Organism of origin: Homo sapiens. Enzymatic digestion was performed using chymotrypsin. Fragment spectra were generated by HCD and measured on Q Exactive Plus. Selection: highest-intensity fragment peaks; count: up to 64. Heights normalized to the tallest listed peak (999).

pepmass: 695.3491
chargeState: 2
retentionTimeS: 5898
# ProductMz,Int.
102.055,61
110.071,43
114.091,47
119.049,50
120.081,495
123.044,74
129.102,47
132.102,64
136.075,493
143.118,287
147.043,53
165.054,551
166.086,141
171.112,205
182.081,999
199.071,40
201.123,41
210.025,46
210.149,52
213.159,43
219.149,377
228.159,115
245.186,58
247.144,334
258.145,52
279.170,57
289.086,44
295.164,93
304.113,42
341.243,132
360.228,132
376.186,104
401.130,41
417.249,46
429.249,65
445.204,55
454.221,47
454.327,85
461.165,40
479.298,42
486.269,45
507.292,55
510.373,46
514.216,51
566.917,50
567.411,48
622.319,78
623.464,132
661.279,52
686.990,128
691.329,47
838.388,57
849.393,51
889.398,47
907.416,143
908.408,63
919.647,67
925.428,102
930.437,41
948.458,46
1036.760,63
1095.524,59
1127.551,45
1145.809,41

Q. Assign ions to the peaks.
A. 182.081 -> y1, 120.081 -> imm(F), 136.075 -> imm(Y), 219.149 -> a2, 247.144 -> b2, 143.118 -> IG-CO internal, 171.112 -> IG internal, 907.416 -> b8-H2O, 360.228 -> b3, 376.186 -> LFD internal, 925.428 -> b8, 295.164 -> y2, 622.319 -> b5, 102.055 -> imm(E), 1095.524 -> b10, 838.388 -> b7, 507.292 -> b4, 258.145 -> SIG internal, 213.159 -> VL internal, 479.298 -> a4, 304.113 -> SES internal, 201.123 -> SI internal

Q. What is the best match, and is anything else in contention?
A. {"FVLFDSESIGIY": "firm, 99%"}

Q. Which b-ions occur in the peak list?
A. b2, b3, b4, b5, b7, b8 and b10.

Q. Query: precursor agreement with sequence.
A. Referenced to the computed m/z of 695.3505, the error is -2.0 ppm.